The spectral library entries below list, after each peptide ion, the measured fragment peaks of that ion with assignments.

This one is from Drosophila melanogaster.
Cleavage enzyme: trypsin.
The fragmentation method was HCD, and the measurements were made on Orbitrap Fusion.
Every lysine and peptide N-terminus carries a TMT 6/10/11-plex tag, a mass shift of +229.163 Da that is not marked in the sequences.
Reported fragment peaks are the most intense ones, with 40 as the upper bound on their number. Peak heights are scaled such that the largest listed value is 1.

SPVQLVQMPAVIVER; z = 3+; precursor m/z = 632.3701
add_peak(120.080, 0.16);
add_peak(169.097, 0.15) "int(PA)";
add_peak(173.391, 0.06);
add_peak(175.118, 0.17) "y1";
add_peak(188.070, 0.09);
add_peak(193.633, 0.07);
add_peak(205.096, 0.09);
add_peak(230.169, 0.28) "tag ion";
add_peak(248.180, 0.07);
add_peak(268.165, 0.21) "int(PAV)";
add_peak(317.201, 0.12) "b1";
add_peak(321.193, 0.20);
add_peak(376.274, 0.26);
add_peak(377.734, 0.08);
add_peak(381.248, 0.07) "int(PAVI)";
add_peak(392.239, 0.09) "y7^2";
add_peak(489.357, 0.08);
add_peak(513.321, 0.49) "b3";
add_peak(516.312, 0.12) "y4";
add_peak(613.384, 0.09) "a4";
add_peak(615.380, 0.09) "y5";
add_peak(619.330, 0.11);
add_peak(641.380, 1.00) "b4";
add_peak(641.415, 0.07);
add_peak(656.453, 0.07);
add_peak(685.480, 0.13);
add_peak(686.417, 0.10) "y6";
add_peak(726.469, 0.09) "a5";
add_peak(732.413, 0.13);
add_peak(754.463, 0.56) "b5";
add_peak(767.484, 0.10);
add_peak(783.470, 0.77) "y7";
add_peak(831.482, 0.11);
add_peak(853.532, 0.20) "b6";
add_peak(914.509, 0.21) "y8";
add_peak(981.588, 0.08) "b7";
add_peak(1026.547, 0.11);
add_peak(1042.566, 0.26) "y9";
add_peak(1043.571, 0.27) "y9 13C";
add_peak(1061.510, 0.08)
Probability: 99%

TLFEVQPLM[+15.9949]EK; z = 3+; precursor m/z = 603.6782
add_peak(120.081, 0.05) "imm. F";
add_peak(183.113, 0.02);
add_peak(183.149, 0.14) "int(PL-CO)";
add_peak(211.144, 0.07) "int(PL)";
add_peak(228.134, 0.03) "int(VQ)";
add_peak(230.170, 0.10) "tag ion";
add_peak(294.680, 0.03) "y3-CH4SO^2";
add_peak(326.680, 0.03) "y3^2";
add_peak(331.217, 0.08) "b1";
add_peak(351.222, 0.03) "y4-CH4SO^2";
add_peak(358.178, 0.03) "int(PLM[+15.9949])";
add_peak(360.709, 0.02);
add_peak(376.275, 0.19) "y1";
add_peak(383.221, 0.02) "y4^2";
add_peak(399.749, 0.05) "y5-CH4SO^2";
add_peak(416.306, 0.02) "a2";
add_peak(431.748, 0.10) "y5^2";
add_peak(444.301, 0.20) "b2";
add_peak(454.773, 0.02);
add_peak(486.772, 0.02) "y6-H2O^2";
add_peak(487.307, 0.04) "y2-H2O";
add_peak(505.317, 0.24) "y2";
add_peak(561.331, 0.03);
add_peak(563.374, 0.04) "a3";
add_peak(588.354, 0.34) "y3-CH4SO";
add_peak(591.369, 0.28) "b3";
add_peak(652.352, 0.22) "y3";
add_peak(692.417, 0.13) "a4";
add_peak(701.438, 0.12) "y4-CH4SO";
add_peak(719.408, 0.02);
add_peak(720.411, 1.00) "b4";
add_peak(765.436, 0.06) "y4";
add_peak(791.485, 0.06) "a5";
add_peak(798.491, 0.38) "y5-CH4SO";
add_peak(819.480, 0.29) "b5";
add_peak(836.506, 0.06);
add_peak(862.489, 0.16) "y5";
add_peak(909.522, 0.03);
add_peak(919.545, 0.05) "a6";
add_peak(947.538, 0.21) "b6"
Probability: 99%

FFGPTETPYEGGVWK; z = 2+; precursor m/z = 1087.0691
add_peak(159.091, 0.04) "imm. W";
add_peak(173.149, 0.05);
add_peak(176.159, 0.05);
add_peak(186.152, 0.05);
add_peak(188.159, 0.06);
add_peak(230.169, 1.00) "tag ion";
add_peak(233.128, 0.04);
add_peak(349.242, 0.27) "a1";
add_peak(376.274, 0.46) "y1";
add_peak(377.237, 0.59) "b1";
add_peak(390.165, 0.05) "int(PYE)";
add_peak(429.196, 0.04) "int(PTET)";
add_peak(496.310, 0.14) "a2";
add_peak(524.305, 0.28) "b2";
add_peak(562.353, 0.51) "y2";
add_peak(575.281, 0.04);
add_peak(581.326, 0.32) "b3";
add_peak(603.274, 0.05) "int(PYEGGV)";
add_peak(661.421, 0.07) "y3";
add_peak(718.444, 0.11) "y4";
add_peak(751.430, 0.05) "a5";
add_peak(775.464, 0.28) "y5";
add_peak(779.428, 0.07) "b5";
add_peak(880.474, 0.09) "a6";
add_peak(890.458, 0.04) "b6-H2O";
add_peak(904.506, 0.08) "y6";
add_peak(908.469, 0.27) "b6";
add_peak(966.494, 0.04);
add_peak(981.521, 0.05) "a7";
add_peak(1009.515, 0.25) "b7";
add_peak(1067.568, 0.06) "y7";
add_peak(1078.563, 0.04) "precursor-NH3^2";
add_peak(1164.620, 0.31) "y8";
add_peak(1165.624, 0.35) "y8 13C";
add_peak(1242.640, 0.04);
add_peak(1265.664, 0.09) "y9";
add_peak(1266.671, 0.10) "y9 13C";
add_peak(1399.676, 0.05);
add_peak(1513.716, 0.04);
add_peak(1650.831, 0.05)
Probability: 99%

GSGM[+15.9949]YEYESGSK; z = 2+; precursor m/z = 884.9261
add_peak(188.159, 0.03);
add_peak(230.170, 0.37) "tag ion";
add_peak(287.191, 0.06) "b1";
add_peak(346.228, 0.07) "a2";
add_peak(374.222, 0.06) "b2";
add_peak(376.275, 0.10) "y1";
add_peak(431.244, 0.08) "b3";
add_peak(463.307, 0.05) "y2";
add_peak(486.286, 0.05);
add_peak(514.281, 0.08) "b4-CH4SO";
add_peak(520.328, 0.10) "y3";
add_peak(607.360, 0.17) "y4";
add_peak(623.333, 0.24);
add_peak(649.349, 0.05);
add_peak(661.370, 0.03);
add_peak(677.343, 0.06) "b5-CH4SO";
add_peak(736.402, 0.08) "y5";
add_peak(778.392, 0.05);
add_peak(805.499, 0.03);
add_peak(806.386, 0.16) "b6-CH4SO";
add_peak(809.907, 0.04);
add_peak(810.408, 0.07);
add_peak(821.345, 0.04);
add_peak(843.921, 0.04);
add_peak(844.422, 0.07);
add_peak(852.925, 0.56) "precursor-CH4SO^2";
add_peak(853.427, 1.00) "precursor-CH4SO^2 13C";
add_peak(877.914, 0.04);
add_peak(899.465, 0.10) "y6";
add_peak(953.475, 0.08);
add_peak(969.448, 0.06) "b7-CH4SO";
add_peak(1028.508, 0.05) "y7";
add_peak(1098.491, 0.08) "b8-CH4SO";
add_peak(1186.526, 0.03);
add_peak(1191.569, 0.05) "y8";
add_peak(1348.590, 0.03);
add_peak(1476.684, 0.04);
add_peak(1546.718, 0.05);
add_peak(1547.718, 0.16);
add_peak(1548.719, 0.18)
Probability: 99%

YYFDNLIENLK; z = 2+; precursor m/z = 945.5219
add_peak(120.080, 0.04) "imm. F";
add_peak(136.075, 0.03) "imm. Y";
add_peak(173.390, 0.08);
add_peak(175.118, 0.06);
add_peak(176.159, 0.04);
add_peak(186.152, 0.03);
add_peak(188.159, 0.03);
add_peak(230.169, 1.00) "tag ion";
add_peak(248.180, 0.05);
add_peak(358.227, 0.03);
add_peak(365.237, 0.19) "a1";
add_peak(376.274, 0.39) "y1";
add_peak(393.232, 0.44) "b1";
add_peak(471.312, 0.09);
add_peak(489.358, 0.15) "y2";
add_peak(523.342, 0.03);
add_peak(528.300, 0.09) "a2";
add_peak(556.295, 0.27) "b2";
add_peak(603.401, 0.20) "y3";
add_peak(653.838, 0.12);
add_peak(675.368, 0.07) "a3";
add_peak(703.363, 0.10) "b3";
add_peak(714.433, 0.06) "y4-H2O";
add_peak(732.442, 0.22) "y4";
add_peak(753.896, 0.08);
add_peak(818.390, 0.45) "b4";
add_peak(845.524, 0.15) "y5";
add_peak(932.431, 0.31) "b5";
add_peak(937.003, 0.06) "precursor-NH3^2";
add_peak(958.610, 0.03) "y6";
add_peak(1017.523, 0.10) "a6";
add_peak(1045.515, 0.31) "b6";
add_peak(1072.651, 0.12) "y7";
add_peak(1158.602, 0.09) "b7";
add_peak(1187.680, 0.07) "y8";
add_peak(1287.643, 0.09) "b8";
add_peak(1334.749, 0.03) "y9";
add_peak(1401.683, 0.09) "b9";
add_peak(1732.911, 0.09);
add_peak(1734.917, 0.03)
Probability: 99%